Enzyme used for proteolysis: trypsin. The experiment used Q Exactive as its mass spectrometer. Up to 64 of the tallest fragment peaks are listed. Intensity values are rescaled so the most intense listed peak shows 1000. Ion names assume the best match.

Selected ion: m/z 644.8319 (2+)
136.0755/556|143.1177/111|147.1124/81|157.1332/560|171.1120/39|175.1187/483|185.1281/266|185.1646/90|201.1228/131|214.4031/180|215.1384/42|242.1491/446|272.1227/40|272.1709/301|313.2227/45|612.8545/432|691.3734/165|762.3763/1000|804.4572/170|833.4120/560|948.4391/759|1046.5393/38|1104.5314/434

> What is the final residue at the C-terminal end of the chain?
Arginine [R].

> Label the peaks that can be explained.
ion	m/z
y1+ +R	175.1187
y2+ +P	272.1709
y6+	762.3763
y7+ +A	833.4120
y8+ +D	948.4391
y10+ +GV	1104.5314
b2+ +AL	185.1281
b3+ +G	242.1491
a2+	157.1332
internal-LG-CO	143.1177
internal-LG	171.1120
internal-GVD	272.1227
imm Y	136.0755

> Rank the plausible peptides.
ALGVDAPTYEPR
Confidence: almost certain

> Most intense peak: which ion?
It is y6+ at m/z 762.3763: the last 6 residues (PTYEPR), charge 1+.

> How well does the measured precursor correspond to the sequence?
theoretical_mz=644.8302; error=+2.6 ppm.